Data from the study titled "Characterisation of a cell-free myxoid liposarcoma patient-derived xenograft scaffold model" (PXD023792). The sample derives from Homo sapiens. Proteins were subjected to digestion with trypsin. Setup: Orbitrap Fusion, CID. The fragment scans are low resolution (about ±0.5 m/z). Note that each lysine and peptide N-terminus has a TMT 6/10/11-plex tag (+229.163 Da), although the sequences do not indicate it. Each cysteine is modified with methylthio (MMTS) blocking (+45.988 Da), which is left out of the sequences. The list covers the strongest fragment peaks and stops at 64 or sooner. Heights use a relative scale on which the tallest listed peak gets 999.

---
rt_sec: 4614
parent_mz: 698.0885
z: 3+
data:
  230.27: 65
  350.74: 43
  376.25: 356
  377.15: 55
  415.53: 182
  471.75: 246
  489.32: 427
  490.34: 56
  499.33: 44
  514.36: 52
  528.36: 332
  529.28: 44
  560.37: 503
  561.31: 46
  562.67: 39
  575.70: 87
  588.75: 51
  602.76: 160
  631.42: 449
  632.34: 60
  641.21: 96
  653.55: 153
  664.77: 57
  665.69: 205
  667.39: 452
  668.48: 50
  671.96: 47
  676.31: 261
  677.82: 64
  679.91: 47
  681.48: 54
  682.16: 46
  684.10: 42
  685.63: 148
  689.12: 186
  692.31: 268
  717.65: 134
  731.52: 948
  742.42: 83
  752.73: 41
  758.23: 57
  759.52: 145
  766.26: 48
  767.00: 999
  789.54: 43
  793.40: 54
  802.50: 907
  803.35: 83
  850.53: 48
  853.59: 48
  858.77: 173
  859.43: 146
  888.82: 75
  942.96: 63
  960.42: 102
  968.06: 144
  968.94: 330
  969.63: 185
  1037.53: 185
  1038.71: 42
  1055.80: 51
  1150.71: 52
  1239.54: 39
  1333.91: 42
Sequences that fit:
  LKEIICEQAAIK	high
Formula: C85[13C]12H169N18[15N]3O24S2
Theoretical neutral mass: 2091.2404 Da
Explained intensity: 68%
Cleavages seen: 10 of 11
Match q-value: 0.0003
Fragment annotation:
b9++	767.00
b8++	731.52
b10++	802.50
y3	560.37
b7++	667.39
y4	631.42
y2	489.32
y1	376.25
b5++	528.36
prec-H2O+++	692.31
b4++	471.75
y7	1037.53
b3++	415.53
b11++	858.77
b6++	602.76
y5	759.52
y8++	575.70
y5-NH3	742.42
y2 isotope	490.34
y1 isotope	377.15
b10-H2O++	793.40
y8	1150.71
b5	1055.80
y3 isotope	561.31
b2++	350.74